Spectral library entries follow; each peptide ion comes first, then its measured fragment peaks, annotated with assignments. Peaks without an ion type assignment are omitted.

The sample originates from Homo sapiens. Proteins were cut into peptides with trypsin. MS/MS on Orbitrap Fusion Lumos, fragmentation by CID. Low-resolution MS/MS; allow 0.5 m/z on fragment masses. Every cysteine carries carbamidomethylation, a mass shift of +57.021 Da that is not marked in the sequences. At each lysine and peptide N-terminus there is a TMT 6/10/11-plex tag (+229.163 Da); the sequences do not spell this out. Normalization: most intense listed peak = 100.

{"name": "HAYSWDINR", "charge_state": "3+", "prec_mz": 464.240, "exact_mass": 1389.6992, "masses": [136.03,159.00,301.13,339.22,344.83,352.23,367.19,402.28,403.41,438.21,458.26,495.22,517.28,518.20,551.80,601.33,602.45,688.32,703.21,704.22,790.45,791.51], "heights": [10,11,27,15,67,36,19,44,10,56,100,66,98,22,10,35,10,27,39,13,55,11], "assignment": ["imm(Y)","imm(W)","b3 2+","a1","b4 2+","y5 2+","b1","y3","y3 M+1","b2 or b5 2+","p-H2O 3+","b6 2+","y4","y4 M+1","b7 2+","b3","b3 M+1","b4","y5","y5 M+1","y6","y6 M+1"]}
Probability: 0.99

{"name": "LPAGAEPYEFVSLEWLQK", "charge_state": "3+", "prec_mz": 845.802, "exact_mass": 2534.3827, "masses": [343.27,376.26,486.31,487.33,504.32,505.29,579.38,617.41,618.34,639.38,652.91,702.52,736.93,745.73,768.47,793.51,802.68,803.48,867.06,932.50,933.50,960.13,1016.63,1028.41,1045.68,1132.63,1157.60,1304.68,1403.72,1404.79,1603.95,1732.77,1733.72], "heights": [18,32,6,13,64,10,19,35,6,8,26,29,27,10,31,50,11,38,72,28,5,79,100,5,6,8,11,5,18,5,5,4,4], "assignment": ["b1","y1","y2-H2O","y2-NH3","y2","y2 M+1","b9 2+","y3","y3 M+1","b5","b10 2+","b11 2+","b12-H2O 2+","b12 2+ or y10-H2O 2+","b6","b13-H2O 2+","b13 2+","y4","b14 2+","y5","y5 M+1","b15 2+","b16 2+","b8","y6","y7","b9","b10","b11","b11 M+1","b13","b14","b14 M+1"]}
Probability: 0.99

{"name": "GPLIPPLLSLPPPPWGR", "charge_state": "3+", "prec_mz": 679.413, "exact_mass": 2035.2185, "masses": [403.76,515.83,550.42,559.43,607.00,610.33,611.33,615.83,709.35,713.98,806.39,807.39,1006.49,1099.71,1100.65,1230.78,1231.84], "heights": [38,12,23,9,100,22,4,16,2,3,86,21,3,10,4,11,4], "assignment": ["y7 2+","b8 2+","b9-H2O 2+","b9 2+","b10-H2O 2+","b4","b4 M+1","b10 2+","y6","y13 2+","y7","y7 M+1","y9","b9-H2O","b9-H2O M+1","b10","b10 M+1"]}
Probability: 0.99

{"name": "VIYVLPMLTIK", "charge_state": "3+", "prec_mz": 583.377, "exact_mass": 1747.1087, "masses": [352.30,376.22,377.26,466.48,489.35,490.30,523.53,577.66,590.41,591.40,621.60,630.73,677.83,686.79,703.45,704.44,705.46,817.54,818.48,931.54,1045.66,1046.58], "heights": [5,100,21,39,30,8,29,58,24,10,19,64,56,14,3,6,2,27,18,3,9,8], "assignment": ["y4 2+","y1","y1 M+1","y6 2+","y2","y2 M+1","b7 2+","p-H2O 3+","y3","y3 M+1","b9-H2O 2+","b9 2+","b10-H2O 2+","b10 2+","y4","b4","b4 M+1","b5","b5 M+1","y6","b7","b7 M+1"]}
Probability: 0.99